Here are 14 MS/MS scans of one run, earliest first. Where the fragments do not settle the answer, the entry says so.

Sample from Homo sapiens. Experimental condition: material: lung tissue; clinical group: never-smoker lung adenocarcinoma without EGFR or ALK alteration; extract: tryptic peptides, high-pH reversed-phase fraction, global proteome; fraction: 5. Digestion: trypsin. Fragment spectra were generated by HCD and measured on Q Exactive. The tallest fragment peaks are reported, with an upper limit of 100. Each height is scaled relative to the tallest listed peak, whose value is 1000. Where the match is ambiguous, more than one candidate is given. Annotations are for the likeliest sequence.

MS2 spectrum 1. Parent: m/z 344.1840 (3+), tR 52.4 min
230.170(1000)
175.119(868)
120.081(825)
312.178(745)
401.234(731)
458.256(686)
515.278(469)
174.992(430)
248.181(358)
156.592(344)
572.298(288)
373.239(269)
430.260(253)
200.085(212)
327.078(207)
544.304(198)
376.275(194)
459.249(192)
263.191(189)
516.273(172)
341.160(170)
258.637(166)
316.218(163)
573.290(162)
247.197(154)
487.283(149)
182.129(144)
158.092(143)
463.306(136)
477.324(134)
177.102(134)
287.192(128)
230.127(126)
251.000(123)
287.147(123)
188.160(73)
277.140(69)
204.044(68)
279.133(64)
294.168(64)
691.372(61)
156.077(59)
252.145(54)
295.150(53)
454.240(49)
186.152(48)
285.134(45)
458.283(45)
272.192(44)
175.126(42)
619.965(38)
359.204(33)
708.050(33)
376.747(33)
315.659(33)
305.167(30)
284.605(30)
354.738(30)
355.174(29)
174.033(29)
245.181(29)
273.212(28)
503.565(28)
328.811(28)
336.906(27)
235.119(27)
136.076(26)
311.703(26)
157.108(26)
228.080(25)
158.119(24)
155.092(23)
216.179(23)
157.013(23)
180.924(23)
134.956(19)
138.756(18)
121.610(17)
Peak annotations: 120.08: immonium F, 156.59: y2++, 157.11: y1-H2O, 158.09: y1-NH3, 175.12: y1, 230.13: y3++, 230.17: cleaved tag, 258.64: y4++, 285.13: int(FH), 287.15: y5++, 287.19: b1, 294.17: y2-H2O, 295.15: y2-NH3, 312.18: y2, 315.66: y6++, 316.22: a2, 373.24: a3, 401.23: b3, 430.26: a4, 458.26: b4, 459.25: y3, 487.28: a5, 515.28: b5, 516.27: y4, 544.30: a6, 572.30: b6, 573.29: y5
Top candidate: (+229.16)-GGGGGGFHR (99%)

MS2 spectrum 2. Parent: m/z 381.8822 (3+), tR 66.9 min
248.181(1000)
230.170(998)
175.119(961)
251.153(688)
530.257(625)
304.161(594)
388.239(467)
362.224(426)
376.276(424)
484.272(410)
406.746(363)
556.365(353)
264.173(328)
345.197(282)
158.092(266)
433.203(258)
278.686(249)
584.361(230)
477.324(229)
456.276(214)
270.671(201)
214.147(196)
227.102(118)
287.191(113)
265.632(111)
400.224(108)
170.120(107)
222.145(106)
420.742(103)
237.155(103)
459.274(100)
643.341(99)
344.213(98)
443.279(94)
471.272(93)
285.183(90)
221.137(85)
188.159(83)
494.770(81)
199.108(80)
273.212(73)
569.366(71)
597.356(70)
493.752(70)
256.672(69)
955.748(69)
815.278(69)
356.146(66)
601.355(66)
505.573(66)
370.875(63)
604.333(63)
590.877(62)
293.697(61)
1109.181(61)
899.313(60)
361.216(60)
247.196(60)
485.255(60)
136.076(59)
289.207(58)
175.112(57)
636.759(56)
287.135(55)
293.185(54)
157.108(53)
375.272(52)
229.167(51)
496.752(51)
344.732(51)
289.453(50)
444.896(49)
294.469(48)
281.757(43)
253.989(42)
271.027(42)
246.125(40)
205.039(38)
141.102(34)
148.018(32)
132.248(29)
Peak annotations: 157.11: y1-H2O, 158.09: y1-NH3, 175.12: y1, 230.17: cleaved tag, 251.15: b2++, 265.63: y4++, 287.14: y2-NH3, 304.16: y2, 345.20: b1, 356.15: int(PEE), 400.22: y6++, 420.74: b5++, 433.20: y3, 484.27: b2-NH3, 530.26: y4, 597.36: b3-NH3, 643.34: y5
Top candidate: (+229.16)-DRIPEER (99%)

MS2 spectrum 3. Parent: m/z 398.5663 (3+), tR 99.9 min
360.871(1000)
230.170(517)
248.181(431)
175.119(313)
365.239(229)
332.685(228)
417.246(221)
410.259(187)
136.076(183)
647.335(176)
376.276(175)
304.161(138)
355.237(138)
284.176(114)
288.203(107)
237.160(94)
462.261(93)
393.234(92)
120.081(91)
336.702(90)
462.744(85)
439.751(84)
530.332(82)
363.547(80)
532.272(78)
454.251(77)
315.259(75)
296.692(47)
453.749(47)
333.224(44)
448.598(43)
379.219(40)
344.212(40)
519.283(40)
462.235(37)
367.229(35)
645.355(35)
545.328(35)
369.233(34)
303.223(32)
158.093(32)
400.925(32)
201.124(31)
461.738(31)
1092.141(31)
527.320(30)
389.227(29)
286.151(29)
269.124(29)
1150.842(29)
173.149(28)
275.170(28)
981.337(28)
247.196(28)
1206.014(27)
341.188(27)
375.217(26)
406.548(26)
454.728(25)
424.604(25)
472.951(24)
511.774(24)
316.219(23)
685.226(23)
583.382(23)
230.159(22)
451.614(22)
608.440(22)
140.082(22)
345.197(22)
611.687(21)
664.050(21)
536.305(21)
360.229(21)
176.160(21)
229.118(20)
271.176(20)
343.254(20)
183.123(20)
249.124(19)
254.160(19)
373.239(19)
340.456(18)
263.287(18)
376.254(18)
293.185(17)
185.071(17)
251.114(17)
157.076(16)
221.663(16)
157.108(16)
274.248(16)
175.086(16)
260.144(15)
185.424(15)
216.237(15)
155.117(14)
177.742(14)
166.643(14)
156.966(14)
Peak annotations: 136.08: immonium Y, 230.17: cleaved tag, 271.18: y2-NH3, 275.17: b2++, 288.20: y2, 332.69: b3++, 365.24: a1, 389.23: b4++, 393.23: b1, 417.25: y3, 453.75: b5++, 530.33: y4, 645.36: y5, 647.34: b3-NH3
Top candidate: (+229.16)-YRDIERL (95%)

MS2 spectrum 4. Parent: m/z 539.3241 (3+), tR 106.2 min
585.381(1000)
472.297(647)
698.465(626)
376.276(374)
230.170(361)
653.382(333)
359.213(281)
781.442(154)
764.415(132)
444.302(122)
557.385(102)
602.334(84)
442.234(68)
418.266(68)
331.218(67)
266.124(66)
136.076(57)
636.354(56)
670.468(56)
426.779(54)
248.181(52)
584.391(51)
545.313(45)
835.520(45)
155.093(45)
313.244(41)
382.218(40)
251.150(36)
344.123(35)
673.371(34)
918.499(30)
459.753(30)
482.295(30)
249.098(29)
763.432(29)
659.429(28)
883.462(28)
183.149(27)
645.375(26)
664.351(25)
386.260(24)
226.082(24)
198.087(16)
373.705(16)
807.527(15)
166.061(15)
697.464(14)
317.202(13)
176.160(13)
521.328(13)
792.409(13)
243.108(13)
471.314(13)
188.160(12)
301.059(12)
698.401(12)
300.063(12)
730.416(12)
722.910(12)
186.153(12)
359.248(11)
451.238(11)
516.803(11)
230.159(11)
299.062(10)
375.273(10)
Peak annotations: 136.08: immonium Y, 230.17: cleaved tag, 243.11: int(QN), 251.15: int(IH), 266.12: int(HQ), 331.22: a1, 359.21: b1, 359.25: y1-NH3, 376.28: y1, 418.27: b5++, 444.30: a2, 451.24: y5-NH3++, 459.75: y5++, 472.30: b2, 482.30: b6++, 521.33: y2-H2O, 557.39: a3, 585.38: b3, 636.35: y3-NH3, 653.38: y3, 670.47: a4, 698.47: b4, 763.43: y4-H2O, 764.42: y4-NH3, 781.44: y4, 807.53: a5, 835.52: b5, 918.50: y5
Top candidate: (+229.16)-EIIIHQNYK(+229.16) (99%)

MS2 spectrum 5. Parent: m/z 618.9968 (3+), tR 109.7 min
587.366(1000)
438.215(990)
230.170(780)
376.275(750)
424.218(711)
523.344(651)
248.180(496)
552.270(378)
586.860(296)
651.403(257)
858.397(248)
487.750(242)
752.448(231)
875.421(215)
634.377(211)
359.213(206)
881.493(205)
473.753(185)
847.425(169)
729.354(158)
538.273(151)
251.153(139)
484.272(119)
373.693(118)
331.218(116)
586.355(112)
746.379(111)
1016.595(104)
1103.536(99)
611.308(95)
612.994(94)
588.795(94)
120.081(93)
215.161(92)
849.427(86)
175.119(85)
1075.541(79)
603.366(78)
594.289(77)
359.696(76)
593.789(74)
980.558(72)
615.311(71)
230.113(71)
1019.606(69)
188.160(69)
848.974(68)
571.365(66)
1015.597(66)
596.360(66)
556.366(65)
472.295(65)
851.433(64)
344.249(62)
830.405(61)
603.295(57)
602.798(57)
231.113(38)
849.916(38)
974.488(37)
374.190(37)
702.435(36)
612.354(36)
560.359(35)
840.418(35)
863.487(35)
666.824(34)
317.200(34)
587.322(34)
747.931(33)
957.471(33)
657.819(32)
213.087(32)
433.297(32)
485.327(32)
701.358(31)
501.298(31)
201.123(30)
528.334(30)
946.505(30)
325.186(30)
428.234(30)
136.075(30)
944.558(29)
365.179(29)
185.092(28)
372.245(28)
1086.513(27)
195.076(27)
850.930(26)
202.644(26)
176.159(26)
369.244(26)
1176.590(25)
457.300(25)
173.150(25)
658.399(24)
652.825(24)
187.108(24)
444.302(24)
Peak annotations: 120.08: immonium F, 230.11: int(TQ), 230.17: cleaved tag, 251.15: b2++, 365.18: b4-NH3++, 373.69: b4++, 376.28: y1, 438.22: b5++, 484.27: b2-NH3, 487.75: b6++, 501.30: b2, 523.34: y2, 552.27: b7++, 593.79: b8-H2O++, 594.29: b8-H2O++ M+1, 602.80: b8++, 603.30: b8++ M+1, 612.99: prec-H2O+++, 615.31: b3-NH3, 634.38: y3-NH3, 651.40: y3, 657.82: b9-H2O++, 666.82: b9++, 729.35: b4-NH3, 746.38: b4, 752.45: y4, 847.43: a5, 858.40: b5-NH3, 863.49: y5-H2O, 875.42: b5, 881.49: y5, 957.47: b6-NH3, 974.49: b6, 980.56: y6, 1075.54: a7, 1086.51: b7-NH3, 1103.54: b7
Top candidate: (+229.16)-RDMNEVETQFK(+229.16) (99%)

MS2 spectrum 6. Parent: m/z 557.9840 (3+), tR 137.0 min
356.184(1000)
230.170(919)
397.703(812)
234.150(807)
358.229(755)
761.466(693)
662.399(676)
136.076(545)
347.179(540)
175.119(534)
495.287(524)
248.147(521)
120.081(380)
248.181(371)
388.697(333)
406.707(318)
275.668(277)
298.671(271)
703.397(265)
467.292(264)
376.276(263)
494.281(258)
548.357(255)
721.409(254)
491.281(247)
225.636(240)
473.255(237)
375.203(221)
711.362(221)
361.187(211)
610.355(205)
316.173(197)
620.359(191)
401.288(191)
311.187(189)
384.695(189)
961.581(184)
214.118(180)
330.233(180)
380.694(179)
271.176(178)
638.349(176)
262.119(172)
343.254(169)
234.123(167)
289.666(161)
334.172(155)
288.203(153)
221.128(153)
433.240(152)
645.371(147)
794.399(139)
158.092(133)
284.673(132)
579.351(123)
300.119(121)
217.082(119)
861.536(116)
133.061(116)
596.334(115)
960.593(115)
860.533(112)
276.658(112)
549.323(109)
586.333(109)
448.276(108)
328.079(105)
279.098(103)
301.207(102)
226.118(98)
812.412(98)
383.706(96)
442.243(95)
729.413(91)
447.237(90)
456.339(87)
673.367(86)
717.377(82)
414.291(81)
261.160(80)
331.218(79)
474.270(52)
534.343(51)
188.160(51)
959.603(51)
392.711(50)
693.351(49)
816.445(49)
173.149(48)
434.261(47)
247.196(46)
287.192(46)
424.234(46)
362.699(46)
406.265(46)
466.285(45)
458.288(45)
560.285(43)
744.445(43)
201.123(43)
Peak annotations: 120.08: immonium F, 158.09: y1-NH3, 175.12: y1, 201.12: int(TV), 214.12: int(VN), 217.08: int(TD), 230.17: cleaved tag, 234.12: int(NF-CO), 248.15: b2++, 261.16: int(FL), 262.12: int(NF), 271.18: y2-NH3, 288.20: y2, 289.67: b3-H2O++, 298.67: b3++, 330.23: a1, 347.18: b4-H2O++, 356.18: b4++, 358.23: b1, 361.19: int(VNF), 375.20: int(NFL), 397.70: b5-H2O++, 401.29: y3, 406.71: b5++, 447.24: b6-H2O++, 467.29: a2, 474.27: int(VNFL), 495.29: b2, 548.36: y4, 596.33: b3, 645.37: y5-NH3, 662.40: y5, 693.35: b4-H2O, 711.36: b4, 744.45: y6-NH3, 761.47: y6, 794.40: b5-H2O, 812.41: b5, 860.53: y7, 861.54: y7 M+1, 961.58: y8
Top candidate: (+229.16)-QHTDTVVNFLIR (99%)

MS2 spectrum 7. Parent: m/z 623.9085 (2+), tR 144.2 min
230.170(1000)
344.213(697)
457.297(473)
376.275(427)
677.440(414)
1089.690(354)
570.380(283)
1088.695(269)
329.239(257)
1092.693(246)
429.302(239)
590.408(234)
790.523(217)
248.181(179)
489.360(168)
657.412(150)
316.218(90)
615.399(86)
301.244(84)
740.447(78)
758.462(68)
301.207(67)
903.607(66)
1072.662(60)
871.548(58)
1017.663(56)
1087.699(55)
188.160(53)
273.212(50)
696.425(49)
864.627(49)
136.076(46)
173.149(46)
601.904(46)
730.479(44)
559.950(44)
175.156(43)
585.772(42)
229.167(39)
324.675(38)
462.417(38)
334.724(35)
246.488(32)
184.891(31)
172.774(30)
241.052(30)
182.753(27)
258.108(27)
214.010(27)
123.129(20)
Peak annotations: 230.17: cleaved tag, 316.22: a1, 344.21: b1, 376.28: y1, 429.30: a2, 457.30: b2, 489.36: y2, 570.38: b3, 590.41: y3, 615.40: prec-NH3++, 657.41: b4, 677.44: y4, 740.45: b5-H2O, 758.46: b5, 790.52: y5, 871.55: b6, 903.61: y6
Top candidate: (+229.16)-NLISTLK(+229.16) (50%); (+229.16)-NIISTLK(+229.16) (35%); (+229.16)-NLLSTLK(+229.16) (10%)

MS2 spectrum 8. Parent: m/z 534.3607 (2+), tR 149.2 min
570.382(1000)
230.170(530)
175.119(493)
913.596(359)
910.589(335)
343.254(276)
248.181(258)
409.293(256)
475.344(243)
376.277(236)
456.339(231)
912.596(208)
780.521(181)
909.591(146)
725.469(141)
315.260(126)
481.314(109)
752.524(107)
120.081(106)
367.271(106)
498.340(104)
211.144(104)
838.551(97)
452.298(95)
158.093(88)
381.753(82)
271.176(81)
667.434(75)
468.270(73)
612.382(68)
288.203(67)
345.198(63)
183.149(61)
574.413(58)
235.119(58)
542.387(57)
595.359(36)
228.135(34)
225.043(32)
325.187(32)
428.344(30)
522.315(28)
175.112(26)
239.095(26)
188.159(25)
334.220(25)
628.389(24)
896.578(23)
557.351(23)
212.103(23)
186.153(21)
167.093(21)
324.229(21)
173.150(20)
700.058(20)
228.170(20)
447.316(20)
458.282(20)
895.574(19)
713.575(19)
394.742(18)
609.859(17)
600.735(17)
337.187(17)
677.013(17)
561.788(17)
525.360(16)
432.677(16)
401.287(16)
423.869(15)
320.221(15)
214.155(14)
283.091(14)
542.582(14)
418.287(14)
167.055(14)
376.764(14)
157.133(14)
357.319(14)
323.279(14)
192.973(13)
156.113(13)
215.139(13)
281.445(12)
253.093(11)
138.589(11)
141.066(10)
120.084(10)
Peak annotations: 158.09: y1-NH3, 175.12: y1, 183.15: int(PL-CO), 211.14: int(PL), 212.10: int(NP), 228.14: int(LN), 230.17: cleaved tag, 271.18: y2-NH3, 288.20: y2, 315.26: a1, 324.23: int(PLI), 325.19: int(LNP), 343.25: b1, 401.29: y3, 428.34: a2, 456.34: b2, 481.31: y4-NH3, 498.34: y4, 525.36: prec-H2O++, 542.39: a3, 570.38: b3, 595.36: y5-NH3, 612.38: y5, 667.43: b4, 725.47: y6, 752.52: a5, 780.52: b5
Top candidate: (+229.16)-LLNPLIR (99%)

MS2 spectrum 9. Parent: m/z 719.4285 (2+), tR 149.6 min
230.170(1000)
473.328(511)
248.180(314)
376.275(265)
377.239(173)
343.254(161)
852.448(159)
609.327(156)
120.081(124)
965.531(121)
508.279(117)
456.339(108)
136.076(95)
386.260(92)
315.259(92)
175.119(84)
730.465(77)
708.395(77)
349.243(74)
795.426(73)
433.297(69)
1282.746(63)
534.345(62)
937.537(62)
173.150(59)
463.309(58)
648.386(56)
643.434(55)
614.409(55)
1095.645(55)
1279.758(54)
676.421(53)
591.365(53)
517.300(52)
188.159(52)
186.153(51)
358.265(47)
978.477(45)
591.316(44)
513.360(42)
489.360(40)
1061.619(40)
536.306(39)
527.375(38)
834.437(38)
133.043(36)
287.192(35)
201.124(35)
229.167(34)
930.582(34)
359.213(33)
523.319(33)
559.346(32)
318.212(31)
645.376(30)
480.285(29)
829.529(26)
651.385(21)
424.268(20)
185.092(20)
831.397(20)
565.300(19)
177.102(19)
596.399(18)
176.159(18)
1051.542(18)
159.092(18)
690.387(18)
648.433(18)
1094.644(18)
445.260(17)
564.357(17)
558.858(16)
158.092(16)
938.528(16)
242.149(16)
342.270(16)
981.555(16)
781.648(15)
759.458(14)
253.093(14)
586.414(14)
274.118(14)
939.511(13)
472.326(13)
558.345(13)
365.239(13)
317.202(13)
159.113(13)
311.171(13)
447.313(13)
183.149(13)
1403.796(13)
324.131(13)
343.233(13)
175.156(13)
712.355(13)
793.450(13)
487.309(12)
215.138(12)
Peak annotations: 120.08: immonium F, 230.17: cleaved tag, 349.24: a1, 358.27: y1-H2O, 376.28: y1, 377.24: b1, 473.33: y2, 480.29: a2, 508.28: b2, 586.41: y3, 591.32: b3-H2O, 609.33: b3, 643.43: y4, 690.39: b4-H2O, 708.40: b4, 730.47: y5, 795.43: b5, 829.53: y6, 834.44: b6-H2O, 852.45: b6, 930.58: y7, 937.54: a7, 965.53: b7, 1061.62: y8
Top candidate: (+229.16)-FMTVSGLPK(+229.16) (99%)
Another precursor seems to contribute: (+229.16)-LIASYC(+57.02)NVGDIEGASK(+229.16)/3 at m/z 719.05, with 456.34: b2, 463.31: y2, 527.38: b3, 534.35: y3, 591.37: y4, 614.41: b4, 1051.54: b7

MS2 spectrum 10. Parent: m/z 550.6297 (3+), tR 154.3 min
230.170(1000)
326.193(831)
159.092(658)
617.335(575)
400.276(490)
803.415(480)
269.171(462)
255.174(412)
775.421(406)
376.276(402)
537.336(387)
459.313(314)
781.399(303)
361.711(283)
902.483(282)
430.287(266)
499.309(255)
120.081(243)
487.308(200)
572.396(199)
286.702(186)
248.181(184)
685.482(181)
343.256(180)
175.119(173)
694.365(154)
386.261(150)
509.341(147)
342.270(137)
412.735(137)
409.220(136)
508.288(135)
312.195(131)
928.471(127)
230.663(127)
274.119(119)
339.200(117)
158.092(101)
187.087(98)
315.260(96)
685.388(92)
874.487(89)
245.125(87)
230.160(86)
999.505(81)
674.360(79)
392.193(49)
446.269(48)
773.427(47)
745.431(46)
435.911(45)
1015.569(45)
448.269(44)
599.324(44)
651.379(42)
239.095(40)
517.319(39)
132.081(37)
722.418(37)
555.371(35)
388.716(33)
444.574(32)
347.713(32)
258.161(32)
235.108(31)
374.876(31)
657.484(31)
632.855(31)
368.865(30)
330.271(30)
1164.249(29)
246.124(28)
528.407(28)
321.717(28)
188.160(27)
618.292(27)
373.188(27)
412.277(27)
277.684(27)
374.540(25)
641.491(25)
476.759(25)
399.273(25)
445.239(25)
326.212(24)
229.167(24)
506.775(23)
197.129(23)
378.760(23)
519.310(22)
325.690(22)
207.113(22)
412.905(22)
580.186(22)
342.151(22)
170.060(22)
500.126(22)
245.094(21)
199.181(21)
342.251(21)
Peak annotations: 120.08: immonium F, 158.09: y1-NH3, 159.09: immonium W, 175.12: y1, 230.17: cleaved tag, 245.13: y2-NH3, 269.17: b3++, 315.26: a1, 326.19: b4++, 343.26: b1, 361.71: b5++, 373.19: int(SWV), 392.19: y3-NH3, 400.28: b2, 409.22: y3, 508.29: y4, 509.34: a3, 537.34: b3, 651.38: b4, 694.37: y5, 722.42: b5, 781.40: y6, 928.47: y7, 999.51: y8
Top candidate: (+229.16)-LGHNAFSWVFSR (99%)

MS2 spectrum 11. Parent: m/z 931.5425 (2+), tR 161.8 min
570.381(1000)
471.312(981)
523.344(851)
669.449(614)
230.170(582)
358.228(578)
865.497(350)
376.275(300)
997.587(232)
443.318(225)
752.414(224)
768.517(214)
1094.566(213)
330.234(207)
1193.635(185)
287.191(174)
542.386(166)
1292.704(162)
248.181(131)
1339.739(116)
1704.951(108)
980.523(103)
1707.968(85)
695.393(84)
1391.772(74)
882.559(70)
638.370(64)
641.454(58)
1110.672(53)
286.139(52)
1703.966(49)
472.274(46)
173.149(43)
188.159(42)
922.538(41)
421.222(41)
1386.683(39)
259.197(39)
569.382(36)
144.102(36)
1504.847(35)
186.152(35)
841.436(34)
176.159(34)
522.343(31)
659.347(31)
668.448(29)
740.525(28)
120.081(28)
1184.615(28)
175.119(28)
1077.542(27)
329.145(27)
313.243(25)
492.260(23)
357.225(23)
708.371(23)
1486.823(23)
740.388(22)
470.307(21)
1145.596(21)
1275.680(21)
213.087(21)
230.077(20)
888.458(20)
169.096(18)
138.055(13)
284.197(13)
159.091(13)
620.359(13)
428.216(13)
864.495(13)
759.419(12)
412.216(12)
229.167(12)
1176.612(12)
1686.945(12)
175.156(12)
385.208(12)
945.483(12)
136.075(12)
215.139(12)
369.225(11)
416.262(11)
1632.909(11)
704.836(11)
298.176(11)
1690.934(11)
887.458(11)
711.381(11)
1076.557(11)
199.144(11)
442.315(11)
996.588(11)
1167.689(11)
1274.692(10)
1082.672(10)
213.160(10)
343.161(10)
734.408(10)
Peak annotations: 120.08: immonium F, 199.14: int(VV), 213.16: int(LV), 230.08: int(ND), 230.17: cleaved tag, 259.20: a1, 284.20: int(ALV), 286.14: int(DLG), 287.19: b1, 329.15: int(VND), 330.23: a2, 343.16: int(NDL), 358.23: b2, 376.28: y1, 428.22: int(VVND), 443.32: a3, 471.31: b3, 523.34: y2, 542.39: a4, 570.38: b4, 620.36: y3-H2O, 638.37: y3, 641.45: a5, 669.45: b5, 695.39: y4, 734.41: y5-H2O, 740.53: a6, 752.41: y5, 768.52: b6, 865.50: y6, 882.56: b7, 922.54: prec-H2O++, 980.52: y7, 997.59: b8, 1076.56: y8-H2O, 1077.54: y8-NH3, 1082.67: a9, 1094.57: y8, 1110.67: b9, 1167.69: b10, 1176.61: y9-NH3, 1193.64: y9, 1274.69: y10-H2O, 1275.68: y10-NH3, 1292.70: y10, 1339.74: b12, 1391.77: y11, 1504.85: y12
Top candidate: (+229.16)-GALVVVNDLGGDFK(+229.16) (99%)

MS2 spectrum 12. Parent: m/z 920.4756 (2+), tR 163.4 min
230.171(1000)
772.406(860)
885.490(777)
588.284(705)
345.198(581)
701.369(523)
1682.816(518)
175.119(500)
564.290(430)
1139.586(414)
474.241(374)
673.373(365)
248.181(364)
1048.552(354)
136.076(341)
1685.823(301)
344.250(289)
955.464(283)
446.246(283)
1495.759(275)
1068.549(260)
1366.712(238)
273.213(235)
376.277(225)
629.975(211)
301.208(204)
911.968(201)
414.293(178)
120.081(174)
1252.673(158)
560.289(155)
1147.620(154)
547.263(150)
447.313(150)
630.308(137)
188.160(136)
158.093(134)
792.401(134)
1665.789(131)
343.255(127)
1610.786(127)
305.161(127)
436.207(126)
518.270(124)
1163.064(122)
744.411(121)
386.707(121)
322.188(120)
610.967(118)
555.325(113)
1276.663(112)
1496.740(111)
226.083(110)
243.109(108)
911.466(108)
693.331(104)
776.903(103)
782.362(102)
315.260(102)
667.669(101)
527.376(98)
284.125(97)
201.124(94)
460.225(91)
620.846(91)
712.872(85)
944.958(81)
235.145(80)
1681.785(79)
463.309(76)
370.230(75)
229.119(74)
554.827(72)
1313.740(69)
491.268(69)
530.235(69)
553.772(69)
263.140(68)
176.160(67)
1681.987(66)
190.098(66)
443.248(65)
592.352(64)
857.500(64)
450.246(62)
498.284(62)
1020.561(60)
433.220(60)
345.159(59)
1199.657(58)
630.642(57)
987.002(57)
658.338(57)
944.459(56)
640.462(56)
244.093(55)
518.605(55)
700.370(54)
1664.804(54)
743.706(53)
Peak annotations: 120.08: immonium F, 136.08: immonium Y, 158.09: y1-NH3, 175.12: y1, 201.12: int(VE-CO), 226.08: int(EN-H2O), 229.12: int(VE), 230.17: cleaved tag, 235.15: int(YV-CO), 243.11: int(NQ), 244.09: int(EN), 263.14: int(YV), 305.16: y2-NH3, 322.19: y2, 345.20: b1, 433.22: y3-NH3, 446.25: a2, 450.25: y3, 474.24: b2, 547.26: y4-NH3, 560.29: a3, 564.29: y4, 588.28: b3, 673.37: a4, 693.33: y5, 701.37: b4, 744.41: a5, 772.41: b5, 792.40: y6, 857.50: a6, 885.49: b6, 911.47: prec-H2O++, 911.97: prec-NH3++, 955.46: y7, 1020.56: a7, 1048.55: b7, 1068.55: y8, 1139.59: y9, 1147.62: b8, 1252.67: y10, 1276.66: b9, 1366.71: y11, 1495.76: y12
Top candidate: (+229.16)-DENLALYVENQFR (99%)

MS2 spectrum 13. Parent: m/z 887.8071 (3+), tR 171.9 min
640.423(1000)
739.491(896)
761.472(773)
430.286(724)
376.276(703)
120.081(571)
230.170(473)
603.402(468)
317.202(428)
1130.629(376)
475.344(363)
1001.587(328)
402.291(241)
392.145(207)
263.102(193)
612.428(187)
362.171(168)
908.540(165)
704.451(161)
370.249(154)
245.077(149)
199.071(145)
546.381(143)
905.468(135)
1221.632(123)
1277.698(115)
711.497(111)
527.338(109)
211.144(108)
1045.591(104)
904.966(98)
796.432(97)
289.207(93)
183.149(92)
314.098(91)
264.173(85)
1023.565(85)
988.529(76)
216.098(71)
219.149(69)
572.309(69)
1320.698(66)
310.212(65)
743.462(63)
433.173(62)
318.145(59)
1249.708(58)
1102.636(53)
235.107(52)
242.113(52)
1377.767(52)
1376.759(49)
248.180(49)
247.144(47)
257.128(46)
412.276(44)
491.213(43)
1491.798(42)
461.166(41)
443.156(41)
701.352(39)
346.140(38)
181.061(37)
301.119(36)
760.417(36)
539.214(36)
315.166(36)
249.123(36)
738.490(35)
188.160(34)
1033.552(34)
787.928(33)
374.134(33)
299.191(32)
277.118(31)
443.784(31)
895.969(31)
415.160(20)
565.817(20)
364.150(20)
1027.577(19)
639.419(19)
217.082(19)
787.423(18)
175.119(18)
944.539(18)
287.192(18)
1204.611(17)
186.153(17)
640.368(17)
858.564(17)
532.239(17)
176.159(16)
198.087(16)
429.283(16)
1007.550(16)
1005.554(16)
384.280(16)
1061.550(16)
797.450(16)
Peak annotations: 120.08: immonium F, 183.15: int(LP-CO), 198.09: int(GTG-H2O), 211.14: int(LP), 216.10: int(GTG), 217.08: int(DE-CO), 219.15: int(VF-CO), 230.17: cleaved tag, 235.11: int(FD-CO), 245.08: int(DE), 247.14: int(VF), 249.12: int(EF-CO), 263.10: int(FD), 277.12: int(EF), 289.21: a1, 310.21: int(PIV), 317.20: b1, 362.17: int(VFD), 374.13: int(FDE-H2O), 376.28: y1, 392.15: int(FDE), 402.29: a2, 412.28: b2-H2O, 430.29: b2, 475.34: y2, 491.21: int(VFDE), 527.34: b3, 539.21: int(FDEF), 546.38: y3, 572.31: int(PIVFD), 603.40: y4, 612.43: a4, 640.42: b4, 701.35: int(PIVFDE), 704.45: y5, 711.50: a5, 739.49: b5, 743.46: y6-H2O, 761.47: y6, 908.54: y7, 1001.59: b7, 1005.55: y8-H2O, 1023.57: y8, 1102.64: a8, 1130.63: b8, 1221.63: y10-CH4SO, 1249.71: a9, 1277.70: b9, 1320.70: y11-CH4SO, 1376.76: b10, 1377.77: b10 M+1, 1491.80: b11
Top candidate: (+229.16)-SLPIVFDEFVDM(+15.99)DFGTGAVK(+229.16) (90%)

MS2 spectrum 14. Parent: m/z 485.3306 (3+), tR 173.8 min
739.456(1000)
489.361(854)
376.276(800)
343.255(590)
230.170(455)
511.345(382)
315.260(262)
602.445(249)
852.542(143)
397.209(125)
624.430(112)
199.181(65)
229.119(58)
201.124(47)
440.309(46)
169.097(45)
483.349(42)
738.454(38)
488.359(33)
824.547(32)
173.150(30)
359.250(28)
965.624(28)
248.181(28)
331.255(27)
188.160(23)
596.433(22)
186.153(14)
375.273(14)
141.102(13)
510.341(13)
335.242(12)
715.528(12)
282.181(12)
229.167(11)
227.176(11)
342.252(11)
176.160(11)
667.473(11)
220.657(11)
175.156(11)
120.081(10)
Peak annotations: 141.10: int(PA-CO), 169.10: int(PA), 199.18: int(LL-CO), 201.12: int(LD-CO), 227.18: int(LL), 229.12: int(LD), 230.17: cleaved tag, 282.18: int(PAL), 315.26: a1, 343.26: b1, 359.25: y1-NH3, 376.28: y1, 397.21: int(PALD), 440.31: b2, 483.35: a3, 489.36: y2, 511.35: b3, 596.43: a4, 602.45: y3, 624.43: b4, 715.53: y4, 739.46: b5, 824.55: a6, 852.54: b6, 965.62: b7
Top candidate: (+229.16)-IPALDLLIK(+229.16) (99%)